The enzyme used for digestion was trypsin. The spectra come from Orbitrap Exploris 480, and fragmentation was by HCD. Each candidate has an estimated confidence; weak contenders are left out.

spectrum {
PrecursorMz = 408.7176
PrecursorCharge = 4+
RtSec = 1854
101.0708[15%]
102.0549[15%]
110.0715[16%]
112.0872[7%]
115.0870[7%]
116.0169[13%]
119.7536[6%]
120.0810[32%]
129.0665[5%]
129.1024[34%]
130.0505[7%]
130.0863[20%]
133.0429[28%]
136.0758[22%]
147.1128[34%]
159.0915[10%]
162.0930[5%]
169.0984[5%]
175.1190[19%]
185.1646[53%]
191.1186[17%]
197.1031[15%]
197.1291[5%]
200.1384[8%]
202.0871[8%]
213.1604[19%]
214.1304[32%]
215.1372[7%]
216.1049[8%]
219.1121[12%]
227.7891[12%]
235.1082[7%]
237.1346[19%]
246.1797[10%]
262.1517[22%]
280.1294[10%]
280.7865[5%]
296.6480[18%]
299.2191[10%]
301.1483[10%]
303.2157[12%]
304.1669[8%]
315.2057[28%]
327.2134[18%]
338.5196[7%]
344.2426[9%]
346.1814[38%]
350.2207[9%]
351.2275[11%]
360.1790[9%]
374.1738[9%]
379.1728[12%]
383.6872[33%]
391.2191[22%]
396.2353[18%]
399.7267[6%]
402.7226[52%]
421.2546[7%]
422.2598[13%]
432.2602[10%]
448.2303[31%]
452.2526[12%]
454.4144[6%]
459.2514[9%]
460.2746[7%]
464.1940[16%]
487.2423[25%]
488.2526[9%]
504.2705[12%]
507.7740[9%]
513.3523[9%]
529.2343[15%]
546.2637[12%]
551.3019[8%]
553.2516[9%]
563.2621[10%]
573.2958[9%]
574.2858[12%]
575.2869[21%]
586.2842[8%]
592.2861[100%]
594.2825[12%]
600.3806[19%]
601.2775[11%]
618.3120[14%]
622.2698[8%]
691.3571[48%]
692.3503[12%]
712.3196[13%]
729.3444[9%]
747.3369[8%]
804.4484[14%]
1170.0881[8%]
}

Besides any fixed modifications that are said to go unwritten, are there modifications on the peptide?
Yes - carbamidomethylation on C4 and carbamidomethylation on C10.

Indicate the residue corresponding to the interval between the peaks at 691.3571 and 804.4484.
Observed 113.0913, residue mass 113.0841, matched to leucine or isoleucine (L/I).

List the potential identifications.
GRIC[Carbamidomethyl]NQVLVC[Carbamidomethyl]ERK [almost certain]

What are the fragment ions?
592.29: y(4), 402.72: y(6)²⁺, 691.36: y(5), 346.18: y(5)²⁺, 129.10: y(1)-H2O, 147.11: y(1), 214.13: b(2), 133.04: C(cam) immonium, 487.24: b(4), 130.09: y(1)-NH3, 327.21: b(3), 296.65: y(4)²⁺, 102.05: E immonium, 101.07: Q immonium, 197.10: b(2)-NH3, 804.45: y(6), 712.32: b(6)-NH3, 452.25: y(7)²⁺, 574.29: y(4)-H2O, 303.22: y(2), 601.28: b(5), 301.15: b(5)²⁺, 299.22: a(3), 432.26: y(3), 729.34: b(6), 507.77: y(8)-NH3²⁺, 573.30: a(5), 459.25: a(4), 112.09: R-NH3 immonium

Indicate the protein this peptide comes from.
Succinate--CoA ligase [ADP-forming] subunit beta, mitochondrial (Sucla2, Q9Z2I9), residues 149 to 161.

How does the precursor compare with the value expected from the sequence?
m/z calculated: 408.7172. Resulting error: +1.1 ppm.

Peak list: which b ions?
b2, b3, b4, b5 and b6.